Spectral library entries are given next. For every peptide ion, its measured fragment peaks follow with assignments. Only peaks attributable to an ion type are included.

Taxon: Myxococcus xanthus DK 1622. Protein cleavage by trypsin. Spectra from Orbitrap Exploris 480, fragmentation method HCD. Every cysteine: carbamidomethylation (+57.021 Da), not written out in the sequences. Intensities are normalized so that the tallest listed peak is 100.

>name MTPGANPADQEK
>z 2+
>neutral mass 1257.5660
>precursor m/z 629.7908
           m/e    abundance %          label
============================================
       513.747            100          y10++
      1026.483             31            y10
       687.328             29             y6
       929.441             16             y9
       340.159             11       int PGAN
       801.370              9             y7
       872.413              5             y8
       564.272              5          y11++
       504.745              3      y10-H2O++
       404.210              3             y3
       620.791              3        p-H2O++
Probability correct: 0.99